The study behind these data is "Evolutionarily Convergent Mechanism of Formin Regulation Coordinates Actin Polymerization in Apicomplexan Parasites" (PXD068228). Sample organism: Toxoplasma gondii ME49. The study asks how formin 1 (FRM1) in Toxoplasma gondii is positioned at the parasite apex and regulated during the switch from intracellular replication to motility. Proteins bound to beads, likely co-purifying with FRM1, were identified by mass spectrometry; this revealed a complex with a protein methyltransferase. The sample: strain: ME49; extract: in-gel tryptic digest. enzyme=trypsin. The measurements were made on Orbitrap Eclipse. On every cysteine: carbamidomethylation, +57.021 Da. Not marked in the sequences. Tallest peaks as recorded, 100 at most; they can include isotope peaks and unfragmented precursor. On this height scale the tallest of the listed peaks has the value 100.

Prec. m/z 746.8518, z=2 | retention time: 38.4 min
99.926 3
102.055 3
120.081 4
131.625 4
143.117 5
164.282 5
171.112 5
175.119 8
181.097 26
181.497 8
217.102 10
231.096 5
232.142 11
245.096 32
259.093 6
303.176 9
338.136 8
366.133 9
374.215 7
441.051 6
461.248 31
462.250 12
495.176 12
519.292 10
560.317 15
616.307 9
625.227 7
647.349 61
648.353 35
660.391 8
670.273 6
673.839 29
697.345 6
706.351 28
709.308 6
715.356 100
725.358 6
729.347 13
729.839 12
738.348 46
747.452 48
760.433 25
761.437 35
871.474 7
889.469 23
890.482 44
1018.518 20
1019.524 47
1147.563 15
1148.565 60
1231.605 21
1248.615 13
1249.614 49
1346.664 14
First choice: M[+15.9949]PTEEEISVSAAGR - 0.99
Share of listed intensity explained: 34%; Backbone bonds with an ion: 12 of 13; Protein: Tsp1 domain TSP12 (Precursor),related protein (TGME49_279420, S8G720); Stretches of unproven order: M1-P2
Labelled peaks:
y1 175.119
y2 232.142
y3 303.176
y4 374.215
y5 461.248
y6 560.317
y7 647.349
y8 760.433
y9 889.469
y10 1018.518
y11 1147.563
y12 1248.615
b2 245.096
b2-CH4SO 181.097
a2 217.102
imm. E 102.055
y5 M+1 462.250
y7 M+1 648.353